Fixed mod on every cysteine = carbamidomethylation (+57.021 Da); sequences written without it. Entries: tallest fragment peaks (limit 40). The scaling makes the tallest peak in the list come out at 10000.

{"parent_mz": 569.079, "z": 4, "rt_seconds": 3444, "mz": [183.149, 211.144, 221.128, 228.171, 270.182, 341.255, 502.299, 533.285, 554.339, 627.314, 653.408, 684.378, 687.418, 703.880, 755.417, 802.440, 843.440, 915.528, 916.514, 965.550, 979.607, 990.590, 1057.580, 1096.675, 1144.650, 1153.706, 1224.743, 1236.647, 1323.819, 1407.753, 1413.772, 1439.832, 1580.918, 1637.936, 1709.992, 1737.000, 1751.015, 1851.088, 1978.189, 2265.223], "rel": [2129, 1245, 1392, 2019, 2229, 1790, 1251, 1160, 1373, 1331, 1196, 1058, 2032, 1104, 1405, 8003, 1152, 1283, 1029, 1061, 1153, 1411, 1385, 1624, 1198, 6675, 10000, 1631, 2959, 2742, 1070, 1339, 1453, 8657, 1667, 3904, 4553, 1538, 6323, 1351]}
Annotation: 502.299 is y(4); 687.418 is y(6) +GK; 802.440 is y(7) +D; 915.528 is y(8) +I; 1144.650 is y(11) +GAT; 1439.832 is y(14)-H2O
Top hit: LGLPIGQHISIGATIDGKEVVR (tentative, 60%)

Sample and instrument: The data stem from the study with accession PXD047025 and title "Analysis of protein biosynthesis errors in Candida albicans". Source organism: Candida albicans. Enzyme: trypsin. MS/MS acquired on Q Exactive.